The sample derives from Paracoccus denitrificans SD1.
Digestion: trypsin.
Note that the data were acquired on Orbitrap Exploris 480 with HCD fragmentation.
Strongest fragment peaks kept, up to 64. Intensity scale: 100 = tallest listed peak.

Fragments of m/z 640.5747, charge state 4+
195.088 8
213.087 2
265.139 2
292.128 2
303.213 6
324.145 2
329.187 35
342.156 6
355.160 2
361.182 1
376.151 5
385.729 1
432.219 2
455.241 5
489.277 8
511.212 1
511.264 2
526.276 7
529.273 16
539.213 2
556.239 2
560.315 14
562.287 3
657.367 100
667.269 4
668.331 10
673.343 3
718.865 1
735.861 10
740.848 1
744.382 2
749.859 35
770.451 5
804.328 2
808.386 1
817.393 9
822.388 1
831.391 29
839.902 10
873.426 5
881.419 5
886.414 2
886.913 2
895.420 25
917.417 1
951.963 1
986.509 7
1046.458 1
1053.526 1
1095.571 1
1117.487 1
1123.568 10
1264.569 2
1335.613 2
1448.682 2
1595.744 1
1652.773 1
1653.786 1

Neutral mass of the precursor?
In daltons, 2558.270, from (m/z − 1.00728) × 4.

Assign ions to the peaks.
657.367 y6+
749.859 b13++
329.187 y6++
831.391 b14++
895.420 b15++
560.315 y5+
1123.568 b10+
668.331 b12++
195.088 b2+
489.277 y4+
986.509 b9+
526.276 b5+
342.156 b3+
303.213 y2+
455.241 b4+
873.426 b8+
770.451 y7+
376.151 PDY internal
667.269 PDYYQ internal
673.343 b6+
562.287 b10++
324.145 b3-H2O+
744.382 b7+
213.087 PD internal
886.913 b15-NH3++
539.213 PDYY internal
292.128 YQ internal
886.414 b15-H2O++
511.264 PAADR internal
355.160 PAAD internal
1095.571 a10+
951.963 b16++
385.729 y7++
822.388 b14-H2O++
740.848 b13-H2O++
718.865 y12++

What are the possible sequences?
HGFLAFAEIHPDYYQIPAADRK
Reliability: 0.99

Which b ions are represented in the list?
b2, b3, b4, b5, b6, b7, b8, b9, b10, b12, b13, b14, b15 and b16.

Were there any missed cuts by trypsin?
1 in total, after R21.

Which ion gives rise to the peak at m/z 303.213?
m/z 303.213 is assigned as y2+, that is, the last 2 residues (RK), charge 1+.

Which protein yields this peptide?
Ribonuclease E (rne, A1B6A5), residues 66 to 87.